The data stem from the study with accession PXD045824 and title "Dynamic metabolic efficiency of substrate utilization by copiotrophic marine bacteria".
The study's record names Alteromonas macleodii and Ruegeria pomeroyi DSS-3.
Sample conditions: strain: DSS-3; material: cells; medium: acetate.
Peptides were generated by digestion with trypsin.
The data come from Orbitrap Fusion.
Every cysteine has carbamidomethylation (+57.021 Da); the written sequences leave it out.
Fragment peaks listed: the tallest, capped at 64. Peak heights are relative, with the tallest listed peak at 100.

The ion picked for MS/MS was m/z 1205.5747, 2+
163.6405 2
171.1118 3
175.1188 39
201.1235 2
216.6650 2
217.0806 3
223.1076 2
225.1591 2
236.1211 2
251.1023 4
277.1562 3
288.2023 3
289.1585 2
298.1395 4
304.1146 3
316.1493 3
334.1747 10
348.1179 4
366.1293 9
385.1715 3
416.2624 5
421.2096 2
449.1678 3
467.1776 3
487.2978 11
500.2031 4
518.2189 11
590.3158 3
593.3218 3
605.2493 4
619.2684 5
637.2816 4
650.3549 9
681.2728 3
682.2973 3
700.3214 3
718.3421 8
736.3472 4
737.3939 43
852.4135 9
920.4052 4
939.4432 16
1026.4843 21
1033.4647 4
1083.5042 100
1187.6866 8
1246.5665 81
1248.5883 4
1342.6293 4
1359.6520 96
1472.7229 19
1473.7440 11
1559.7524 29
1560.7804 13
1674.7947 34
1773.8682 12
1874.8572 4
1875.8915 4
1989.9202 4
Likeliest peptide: GLYSDTVDSILYGSSDSYAQLR - confident, 99%
Modified residues: none | Formula: C105H160N26O39 | Monoisotopic mass: 2409.1336 Da | Intensity explained: 88% | Cleavages seen: 19 of 21 | From protein: VacJ lipoprotein, putative (SPO3727, Q5LM37) | Measured neutral mass: 2409.135 Da | Order taken from the database: G1-L2, D5-T6
Peaks accounted for:
m/z 171.1118: b2
m/z 175.1188: y1
m/z 201.1235: int(TV)
m/z 217.0806: int(DT)
m/z 223.1076: int(YS-CO)
m/z 251.1023: int(YS)
m/z 277.1562: int(LY)
m/z 288.2023: y2
m/z 298.1395: int(DTV-H2O)
m/z 304.1146: int(SDT)
m/z 316.1493: int(DTV)
m/z 334.1747: b3
m/z 348.1179: int(YSD-H2O)
m/z 366.1293: int(YSD)
m/z 416.2624: y3
m/z 421.2096: b4
m/z 467.1776: int(YSDT)
m/z 487.2978: y4
m/z 518.2189: b5-H2O
m/z 619.2684: b6-H2O
m/z 637.2816: b6
m/z 650.3549: y5
m/z 718.3421: b7-H2O
m/z 736.3472: b7
m/z 737.3939: y6
m/z 852.4135: y7
m/z 920.4052: b9-H2O
m/z 939.4432: y8
m/z 1026.4843: y9
m/z 1033.4647: b10-H2O
m/z 1083.5042: y10
m/z 1246.5665: y11
m/z 1342.6293: y12-NH3
m/z 1359.6520: y12
m/z 1472.7229: y13
m/z 1559.7524: y14
m/z 1674.7947: y15
m/z 1773.8682: y16
m/z 1989.9202: y18